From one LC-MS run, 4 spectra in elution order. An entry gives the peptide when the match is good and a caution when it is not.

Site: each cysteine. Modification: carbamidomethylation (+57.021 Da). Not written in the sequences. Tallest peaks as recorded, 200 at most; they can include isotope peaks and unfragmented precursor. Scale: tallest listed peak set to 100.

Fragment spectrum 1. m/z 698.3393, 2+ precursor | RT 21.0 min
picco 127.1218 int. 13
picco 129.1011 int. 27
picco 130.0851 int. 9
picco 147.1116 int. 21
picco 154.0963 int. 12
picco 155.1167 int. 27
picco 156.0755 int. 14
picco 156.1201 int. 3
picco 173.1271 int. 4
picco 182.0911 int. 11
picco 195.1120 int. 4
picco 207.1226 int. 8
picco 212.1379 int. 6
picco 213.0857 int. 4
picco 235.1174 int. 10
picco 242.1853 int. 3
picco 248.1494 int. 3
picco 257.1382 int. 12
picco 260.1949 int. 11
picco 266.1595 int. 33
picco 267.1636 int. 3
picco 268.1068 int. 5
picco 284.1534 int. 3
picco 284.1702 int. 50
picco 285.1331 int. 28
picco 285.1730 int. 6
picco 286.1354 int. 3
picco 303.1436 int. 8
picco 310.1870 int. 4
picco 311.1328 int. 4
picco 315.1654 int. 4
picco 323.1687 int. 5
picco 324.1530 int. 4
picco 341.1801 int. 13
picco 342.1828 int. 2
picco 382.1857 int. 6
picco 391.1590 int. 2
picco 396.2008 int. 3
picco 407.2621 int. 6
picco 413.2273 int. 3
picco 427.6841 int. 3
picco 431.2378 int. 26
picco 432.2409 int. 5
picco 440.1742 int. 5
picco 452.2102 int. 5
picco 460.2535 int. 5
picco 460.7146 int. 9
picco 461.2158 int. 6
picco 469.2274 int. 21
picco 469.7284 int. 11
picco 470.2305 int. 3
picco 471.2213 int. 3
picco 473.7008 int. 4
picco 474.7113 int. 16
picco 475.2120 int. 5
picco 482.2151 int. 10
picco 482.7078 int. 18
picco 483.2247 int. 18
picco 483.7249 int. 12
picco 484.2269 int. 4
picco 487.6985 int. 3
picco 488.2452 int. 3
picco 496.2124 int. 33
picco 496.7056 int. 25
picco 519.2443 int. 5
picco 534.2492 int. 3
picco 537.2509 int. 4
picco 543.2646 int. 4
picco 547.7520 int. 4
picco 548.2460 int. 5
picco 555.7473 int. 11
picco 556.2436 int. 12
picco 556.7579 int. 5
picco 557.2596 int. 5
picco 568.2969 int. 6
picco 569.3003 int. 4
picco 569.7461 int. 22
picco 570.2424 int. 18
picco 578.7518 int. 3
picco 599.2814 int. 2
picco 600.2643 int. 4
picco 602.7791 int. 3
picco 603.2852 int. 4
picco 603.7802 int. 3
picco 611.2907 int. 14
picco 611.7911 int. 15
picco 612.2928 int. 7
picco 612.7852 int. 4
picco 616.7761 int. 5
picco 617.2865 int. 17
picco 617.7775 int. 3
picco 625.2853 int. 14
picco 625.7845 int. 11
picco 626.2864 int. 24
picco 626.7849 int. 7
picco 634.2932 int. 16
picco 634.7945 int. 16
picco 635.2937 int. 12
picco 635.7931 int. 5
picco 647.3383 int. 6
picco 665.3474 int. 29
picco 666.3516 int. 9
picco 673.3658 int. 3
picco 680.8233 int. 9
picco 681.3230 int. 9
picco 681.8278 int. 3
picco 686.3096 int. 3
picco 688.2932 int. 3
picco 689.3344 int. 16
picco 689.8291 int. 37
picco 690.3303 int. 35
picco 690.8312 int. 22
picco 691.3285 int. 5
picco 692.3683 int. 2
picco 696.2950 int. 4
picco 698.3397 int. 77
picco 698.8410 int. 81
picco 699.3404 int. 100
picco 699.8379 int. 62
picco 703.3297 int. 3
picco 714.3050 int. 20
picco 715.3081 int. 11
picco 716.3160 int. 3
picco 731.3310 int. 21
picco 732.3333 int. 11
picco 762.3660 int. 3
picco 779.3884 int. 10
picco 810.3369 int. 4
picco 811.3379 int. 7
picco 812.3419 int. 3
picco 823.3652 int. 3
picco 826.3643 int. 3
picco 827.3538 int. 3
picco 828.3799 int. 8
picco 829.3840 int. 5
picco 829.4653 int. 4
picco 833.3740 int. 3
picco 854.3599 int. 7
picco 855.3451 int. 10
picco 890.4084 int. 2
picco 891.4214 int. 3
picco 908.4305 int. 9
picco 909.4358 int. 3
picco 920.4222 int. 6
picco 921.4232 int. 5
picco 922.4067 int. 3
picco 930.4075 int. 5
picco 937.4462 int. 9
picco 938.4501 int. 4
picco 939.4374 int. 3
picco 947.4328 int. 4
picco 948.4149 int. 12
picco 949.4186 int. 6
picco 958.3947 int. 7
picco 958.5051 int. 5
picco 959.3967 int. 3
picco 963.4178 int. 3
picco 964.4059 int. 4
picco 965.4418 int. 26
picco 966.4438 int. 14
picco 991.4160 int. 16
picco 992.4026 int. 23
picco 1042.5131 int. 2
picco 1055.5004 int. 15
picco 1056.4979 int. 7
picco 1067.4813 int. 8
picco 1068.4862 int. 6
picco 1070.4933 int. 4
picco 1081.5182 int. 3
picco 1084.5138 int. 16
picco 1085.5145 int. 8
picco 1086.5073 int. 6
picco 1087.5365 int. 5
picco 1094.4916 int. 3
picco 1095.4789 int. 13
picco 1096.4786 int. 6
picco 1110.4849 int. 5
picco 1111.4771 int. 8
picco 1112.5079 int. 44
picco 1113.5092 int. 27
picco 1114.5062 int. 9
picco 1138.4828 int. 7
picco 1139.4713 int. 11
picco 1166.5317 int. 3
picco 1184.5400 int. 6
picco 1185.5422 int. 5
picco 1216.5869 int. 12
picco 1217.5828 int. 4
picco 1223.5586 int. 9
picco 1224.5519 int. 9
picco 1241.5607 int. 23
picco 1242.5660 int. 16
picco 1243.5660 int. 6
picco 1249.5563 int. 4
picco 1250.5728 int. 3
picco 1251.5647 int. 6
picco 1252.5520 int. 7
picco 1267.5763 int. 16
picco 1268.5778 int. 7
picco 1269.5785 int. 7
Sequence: [+26.0157]-KGEFENPHFHK (0.85)
Explained intensity: 64%; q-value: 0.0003; From protein: Cupin domain-containing protein (Fjoh_0348, A5FN43); Location: 39-49; Protein's organism: Flavobacterium johnsoniae
Explained peaks: precursor(2+) M+2 (699.34); precursor(2+) M+1 (698.84); precursor(2+) (698.34); precursor(2+) M+3 (699.84); y2 (284.17); b9 (1112.51); precursor-NH3(2+) (689.83); precursor-NH3(2+) M+1 (690.33); y2-H2O (266.16); y5 (665.35); internal-HF (285.13); y1-H2O (129.10); b1 (155.12); b9 M+1 (1113.51); y3 (431.24); b8 (965.44); y10 (1241.56); precursor-NH3(2+) M+2 (690.83); b6 (731.33); y1 (147.11); b6-NH3 (714.31); b8(2+) (483.22); b5 (617.29); y10 M+1 (1242.57); a9 (1084.51); b8-NH3(2+) (474.71); precursor-H2O(2+) (689.33); y8 (1055.50); b10(2+) (625.29); b8 M+1 (966.44); b3 (341.18); a1 (127.12); b9-NH3 (1095.48); internal-HF-CO (257.14); b8(2+) M+1 (483.72); b8-NH3 (948.41); b10(2+) M+1 (625.78); b6 M+1 (732.33); b6-NH3 M+1 (715.31); internal-PH (235.12); y6 (779.39); y10-H2O (1223.56); y5 M+1 (666.35); a8 (937.45); b9 M+2 (1114.51); y7 (908.43); y10-H2O M+1 (1224.55); y1-NH3 (130.09); a9 M+1 (1085.51); internal-PH-CO (207.12); b7 (828.38); y8 M+1 (1056.50); y9 (1184.54); y2 M+1 (285.17); y4 (568.30); b8-NH3 M+1 (949.42); y10 M+2 (1243.57); b2 (212.14); internal-PHF (382.19); b9-NH3 M+1 (1096.48); a4 (460.25); y3 M+1 (432.24); b9-NH3(2+) (548.25); b9(2+) (556.76); precursor-NH3(2+) M+3 (691.33); y8-H2O(2+) (519.24); b9(2+) M+1 (557.26); y9 M+1 (1185.54); b8-NH3(2+) M+1 (475.21); b3-H2O (323.17); b10-NH3(2+) (616.78); b7 M+1 (829.38); a8 M+1 (938.45); b5-NH3 (600.26); b3-NH3 (324.15); b2-NH3 (195.11); b10 (1249.56); b9-H2O(2+) (547.75); y4 M+1 (569.30); b8-H2O (947.43); b8(2+) M+2 (484.23); b4 (488.25); y7 M+1 (909.44); y2-H2O M+1 (267.16); y3-H2O (413.23); b4-NH3 (471.22); internal-HF M+1 (286.14); b1 M+1 (156.12); y9-H2O (1166.53); b6-NH3 M+2 (716.32); y6-NH3 (762.37); b9-H2O (1094.49); b5-H2O (599.28); internal-FEN (391.16); b3 M+1 (342.18)

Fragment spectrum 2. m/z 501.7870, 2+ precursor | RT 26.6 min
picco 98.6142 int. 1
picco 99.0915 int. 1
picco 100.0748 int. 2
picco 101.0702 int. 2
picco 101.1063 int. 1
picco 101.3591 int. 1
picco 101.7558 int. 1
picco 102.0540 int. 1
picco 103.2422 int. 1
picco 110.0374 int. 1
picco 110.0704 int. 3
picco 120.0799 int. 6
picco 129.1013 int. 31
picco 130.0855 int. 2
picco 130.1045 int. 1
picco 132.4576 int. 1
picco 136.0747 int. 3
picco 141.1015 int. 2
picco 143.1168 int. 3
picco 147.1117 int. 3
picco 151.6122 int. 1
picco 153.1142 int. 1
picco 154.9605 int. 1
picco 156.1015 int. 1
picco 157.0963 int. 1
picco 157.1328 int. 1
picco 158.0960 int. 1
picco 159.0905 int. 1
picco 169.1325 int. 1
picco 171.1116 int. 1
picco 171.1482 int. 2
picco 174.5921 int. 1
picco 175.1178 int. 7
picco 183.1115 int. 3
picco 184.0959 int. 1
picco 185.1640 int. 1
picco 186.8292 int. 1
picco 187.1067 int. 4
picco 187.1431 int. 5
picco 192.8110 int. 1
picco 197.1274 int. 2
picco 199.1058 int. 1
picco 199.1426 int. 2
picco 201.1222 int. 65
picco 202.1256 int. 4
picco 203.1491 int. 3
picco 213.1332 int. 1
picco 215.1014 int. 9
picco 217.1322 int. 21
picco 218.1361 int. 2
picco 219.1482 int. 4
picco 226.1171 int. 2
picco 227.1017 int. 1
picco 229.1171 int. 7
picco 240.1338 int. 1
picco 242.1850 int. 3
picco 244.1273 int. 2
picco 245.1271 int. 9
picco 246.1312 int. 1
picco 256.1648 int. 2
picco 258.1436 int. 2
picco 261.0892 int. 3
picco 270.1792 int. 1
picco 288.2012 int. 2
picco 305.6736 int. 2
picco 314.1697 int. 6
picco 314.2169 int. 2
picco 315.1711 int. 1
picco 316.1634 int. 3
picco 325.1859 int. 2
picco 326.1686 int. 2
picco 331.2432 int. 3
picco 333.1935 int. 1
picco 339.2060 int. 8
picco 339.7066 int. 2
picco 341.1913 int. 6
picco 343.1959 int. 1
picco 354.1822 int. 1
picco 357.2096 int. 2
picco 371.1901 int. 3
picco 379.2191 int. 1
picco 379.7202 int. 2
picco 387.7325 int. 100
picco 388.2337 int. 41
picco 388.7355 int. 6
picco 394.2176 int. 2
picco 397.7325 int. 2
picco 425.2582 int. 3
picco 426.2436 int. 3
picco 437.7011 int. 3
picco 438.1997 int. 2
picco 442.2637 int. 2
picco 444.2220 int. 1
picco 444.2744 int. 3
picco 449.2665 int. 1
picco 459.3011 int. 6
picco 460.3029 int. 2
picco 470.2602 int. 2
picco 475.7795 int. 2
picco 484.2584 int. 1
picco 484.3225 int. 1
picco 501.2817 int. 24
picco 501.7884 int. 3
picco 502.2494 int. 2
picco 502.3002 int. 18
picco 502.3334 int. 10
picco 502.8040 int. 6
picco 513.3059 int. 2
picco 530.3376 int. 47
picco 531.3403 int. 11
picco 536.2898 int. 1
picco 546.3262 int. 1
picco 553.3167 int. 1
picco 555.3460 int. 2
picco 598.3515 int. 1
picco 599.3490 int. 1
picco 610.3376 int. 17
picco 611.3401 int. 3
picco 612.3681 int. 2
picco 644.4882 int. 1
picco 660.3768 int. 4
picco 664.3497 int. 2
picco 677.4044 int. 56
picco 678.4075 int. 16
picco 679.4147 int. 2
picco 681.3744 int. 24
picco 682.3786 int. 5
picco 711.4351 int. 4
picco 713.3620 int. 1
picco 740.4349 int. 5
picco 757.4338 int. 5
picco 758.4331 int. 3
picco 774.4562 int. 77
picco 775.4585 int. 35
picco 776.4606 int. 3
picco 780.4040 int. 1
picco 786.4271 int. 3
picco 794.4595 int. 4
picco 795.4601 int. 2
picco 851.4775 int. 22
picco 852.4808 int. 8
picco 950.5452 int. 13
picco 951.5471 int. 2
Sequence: DLPFAQK[+28.0313]R (0.85)
Explained intensity: 61%; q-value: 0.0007; From protein: Thiol peroxidase (tpx, A5FI25); Location: 85-92; Protein's organism: Flavobacterium johnsoniae
Explained peaks: y6(2+) (387.73); y6 (774.46); a2 (201.12); y5 (677.40); y4 (530.34); y6(2+) M+1 (388.23); y6 M+1 (775.46); internal-PF-CO (217.13); y5 M+1 (678.41); y4 M+1 (531.34); internal-PF (245.13); y5(2+) (339.21); b2 (229.12); y1 (175.12); imm F (120.08); y3 (459.30); y6(2+) M+2 (388.74); y6-NH3 (757.43); a2 M+1 (202.13); y5-NH3 (660.38); y6 M+2 (776.46); precursor(2+) (501.79); y6-NH3 M+1 (758.43); y7(2+) (444.27); internal-PFA (316.16); y2 (331.24); y4-NH3 (513.31); y5(2+) M+1 (339.71); internal-PF-CO M+1 (218.14); b3 (326.17); imm Q (101.07); y2-NH3 (314.22); y5 M+2 (679.41); y3 M+1 (460.30); internal-PFAQ (444.22); y6-NH3(2+) (379.22); internal-PF M+1 (246.13)

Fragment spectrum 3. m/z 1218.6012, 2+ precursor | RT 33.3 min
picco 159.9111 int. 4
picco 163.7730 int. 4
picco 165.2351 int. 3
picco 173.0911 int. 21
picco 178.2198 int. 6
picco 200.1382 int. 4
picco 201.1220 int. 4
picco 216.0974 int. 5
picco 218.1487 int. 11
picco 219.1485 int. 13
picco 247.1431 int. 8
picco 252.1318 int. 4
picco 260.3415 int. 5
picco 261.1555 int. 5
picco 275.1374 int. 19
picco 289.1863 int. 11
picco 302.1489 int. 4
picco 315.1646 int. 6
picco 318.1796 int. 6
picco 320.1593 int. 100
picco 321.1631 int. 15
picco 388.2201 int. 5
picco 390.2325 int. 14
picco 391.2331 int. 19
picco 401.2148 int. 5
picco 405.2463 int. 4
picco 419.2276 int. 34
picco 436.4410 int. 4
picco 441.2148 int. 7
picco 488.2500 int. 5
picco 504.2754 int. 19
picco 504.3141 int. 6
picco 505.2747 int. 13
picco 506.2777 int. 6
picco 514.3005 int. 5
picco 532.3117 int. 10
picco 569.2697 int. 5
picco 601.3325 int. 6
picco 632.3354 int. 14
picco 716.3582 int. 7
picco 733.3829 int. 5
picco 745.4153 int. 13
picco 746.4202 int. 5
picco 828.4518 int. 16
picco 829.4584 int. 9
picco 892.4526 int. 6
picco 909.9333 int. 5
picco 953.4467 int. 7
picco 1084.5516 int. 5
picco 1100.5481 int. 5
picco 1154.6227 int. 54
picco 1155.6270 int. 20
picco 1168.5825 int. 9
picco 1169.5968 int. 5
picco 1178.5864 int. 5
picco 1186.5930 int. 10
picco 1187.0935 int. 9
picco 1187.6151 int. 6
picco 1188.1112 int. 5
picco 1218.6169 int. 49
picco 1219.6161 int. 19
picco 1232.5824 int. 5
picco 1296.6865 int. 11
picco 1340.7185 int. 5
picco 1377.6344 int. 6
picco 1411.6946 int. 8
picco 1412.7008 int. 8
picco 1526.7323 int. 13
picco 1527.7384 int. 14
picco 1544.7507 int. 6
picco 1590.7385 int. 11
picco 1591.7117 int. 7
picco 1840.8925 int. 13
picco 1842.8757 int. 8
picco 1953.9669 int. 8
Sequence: TAFVLSNIDDKN[-17.0265]GSVM[+15.9949]LQNTAAK (0.65)
Explained peaks: b3 (320.16); b4 (419.23); b2 (173.09); y5 (504.28); a4 (391.23); b8-H2O (828.45); b3 M+1 (321.16); b15-NH3 (1527.74); y4 (390.23); y6 (632.34); y7 (745.42); b15-H2O (1526.73); y18-CH4SO (1840.89); internal-FV-CO (219.15); y5 M+1 (505.27); y13-CH4SO (1296.69); y15 (1590.74); y2 (218.15); y3 (289.19); b5 (532.31); y12-CH4SO (1168.58); b8-H2O M+1 (829.46); y19-CH4SO (1953.97); internal-FV (247.14); b7-NH3 (716.36); internal-AFV (318.18); a5 (504.31); b6-H2O (601.33); internal-LSN (315.16); y8 (892.45); b15 (1544.75); y5 M+2 (506.28); b5-H2O (514.30); y7 M+1 (746.42); internal-VM[+15.9949]LQ (488.25); y12 (1232.58); b7 (733.38); internal-NT (216.10); b4-H2O (401.21); y2-NH3 (201.12); b3-H2O (302.15); y2-H2O (200.14)

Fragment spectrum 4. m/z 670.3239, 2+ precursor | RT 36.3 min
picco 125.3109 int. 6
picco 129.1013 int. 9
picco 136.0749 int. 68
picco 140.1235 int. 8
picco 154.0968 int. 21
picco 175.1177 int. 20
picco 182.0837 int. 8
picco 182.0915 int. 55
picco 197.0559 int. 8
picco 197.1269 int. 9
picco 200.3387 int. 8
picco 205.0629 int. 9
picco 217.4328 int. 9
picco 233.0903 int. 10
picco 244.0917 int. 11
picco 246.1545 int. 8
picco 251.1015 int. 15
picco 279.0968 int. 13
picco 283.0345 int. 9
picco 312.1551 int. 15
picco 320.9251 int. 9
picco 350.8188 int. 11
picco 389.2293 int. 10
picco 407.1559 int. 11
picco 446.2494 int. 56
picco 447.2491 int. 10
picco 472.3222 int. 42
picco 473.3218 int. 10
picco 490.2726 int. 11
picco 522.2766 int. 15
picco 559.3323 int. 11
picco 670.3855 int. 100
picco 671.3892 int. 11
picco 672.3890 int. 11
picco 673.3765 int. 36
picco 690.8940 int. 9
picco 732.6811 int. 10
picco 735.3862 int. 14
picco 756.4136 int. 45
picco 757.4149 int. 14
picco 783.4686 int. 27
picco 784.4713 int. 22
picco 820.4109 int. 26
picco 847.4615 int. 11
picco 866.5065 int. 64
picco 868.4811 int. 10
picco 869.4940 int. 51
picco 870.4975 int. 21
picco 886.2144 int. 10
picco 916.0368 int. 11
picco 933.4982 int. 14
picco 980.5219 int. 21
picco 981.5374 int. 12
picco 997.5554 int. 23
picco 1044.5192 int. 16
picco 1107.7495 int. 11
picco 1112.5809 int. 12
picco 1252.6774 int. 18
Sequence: YDQLM[+15.9949]NLGWR[+28.0313] (0.55)
Explained peaks: imm Y (136.07); y3 (446.25); y7-CH4SO (869.49); y6-CH4SO (756.41); y5 (673.38); y6 (820.41); y8-CH4SO (997.56); y7-CH4SO M+1 (870.50); y8-NH3 (1044.52); a2 (251.10); y6-CH4SO M+1 (757.41); y7 (933.50); b2 (279.10); y9-CH4SO (1112.58); b3 (407.16); y4 (559.33); y3 M+1 (447.25); y2 (389.23)

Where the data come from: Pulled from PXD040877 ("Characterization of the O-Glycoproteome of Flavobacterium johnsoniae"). The specimen is from Flavobacterium johnsoniae UW101. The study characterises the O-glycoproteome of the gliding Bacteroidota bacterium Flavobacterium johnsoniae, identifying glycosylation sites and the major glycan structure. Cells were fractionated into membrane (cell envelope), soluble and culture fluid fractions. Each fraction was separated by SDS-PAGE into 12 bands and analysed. Recorded for this sample: strain: UW101; material: soluble fraction; extract: SDS-PAGE gel bands, trypsin digest. Enzymatic digestion was performed using trypsin. Note that the instrument was Orbitrap Fusion Lumos.